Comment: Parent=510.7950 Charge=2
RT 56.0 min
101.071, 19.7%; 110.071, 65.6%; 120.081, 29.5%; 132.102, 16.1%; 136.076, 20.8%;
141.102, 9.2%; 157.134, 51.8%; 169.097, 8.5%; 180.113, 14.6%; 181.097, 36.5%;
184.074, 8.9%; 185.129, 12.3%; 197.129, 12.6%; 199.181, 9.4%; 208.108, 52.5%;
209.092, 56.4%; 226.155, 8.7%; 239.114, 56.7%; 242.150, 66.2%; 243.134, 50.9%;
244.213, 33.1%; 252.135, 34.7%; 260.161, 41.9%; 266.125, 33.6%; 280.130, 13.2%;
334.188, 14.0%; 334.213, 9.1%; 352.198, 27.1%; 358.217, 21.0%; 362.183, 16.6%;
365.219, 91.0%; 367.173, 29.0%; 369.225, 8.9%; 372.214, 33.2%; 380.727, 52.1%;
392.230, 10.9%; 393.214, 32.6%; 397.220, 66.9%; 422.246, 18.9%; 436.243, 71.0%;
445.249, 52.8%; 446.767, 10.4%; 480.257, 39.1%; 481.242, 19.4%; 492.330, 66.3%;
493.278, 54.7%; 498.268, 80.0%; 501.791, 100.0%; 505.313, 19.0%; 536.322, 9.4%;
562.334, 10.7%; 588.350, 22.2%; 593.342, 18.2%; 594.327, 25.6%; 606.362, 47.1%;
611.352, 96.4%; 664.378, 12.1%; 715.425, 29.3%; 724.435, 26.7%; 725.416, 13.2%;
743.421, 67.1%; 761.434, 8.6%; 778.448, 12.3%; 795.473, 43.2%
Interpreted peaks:
132.10,y_1 +L
260.16,y_2 +Q
397.22,y_3 +H
498.27,y_4 +T
611.35,y_5 +L
724.44,y_6 +L
795.47,y_7 +A
446.77,y_8++ +P
761.43,b_7
445.25,b_8++ +Q
242.15,y_2-H2O
243.13,y_2-NH3
480.26,y_4-H2O
481.24,y_4-NH3
593.34,y_5-H2O
594.33,y_5-NH3
778.45,y_7-NH3
208.11,b_2-H2O
209.09,b_2-NH3
280.13,b_3-NH3
392.23,b_4-H2O
393.21,b_4-NH3
505.31,b_5-H2O
606.36,b_6-H2O
743.42,b_7-H2O
372.21,b_7-H2O++
436.24,b_8-H2O++
101.07,a_1
501.79,precursor-H2O++
141.10,internal PA-CO
157.13,internal AL-CO
169.10,internal PA
185.13,internal AL
239.11,internal TH
266.13,internal HQ
334.19,internal LTH-H2O
352.20,internal LTH
367.17,internal THQ
110.07,imm H
Likeliest peptide: QPALLTHQL, high, 99%
PTMs: none; Error: -0.9 ppm; Explained intensity: 70%; Bond coverage: 8 of 8; Organism: Homo sapiens; Precursor neutral mass: 1019.575 Da; Order taken from the database: none

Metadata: The sample under study is from Homo sapiens. The study asks whether HLA class I presents immunogenic cryptic peptides from noncoding genomic regions in ovarian cancer. HLA-I immunopeptidomics combined with RNA sequencing was applied to five metastatic ovarian tumors, and prioritized cryptic peptides were tested for stimulation of autologous CD8+ T cells. The sample: clinical group: metastatic ovarian cancer; extract: HLA class I immunopeptidome. The peptides were not produced by a protease digestion step. Which instrument and fragmentation? Orbitrap Eclipse and HCD.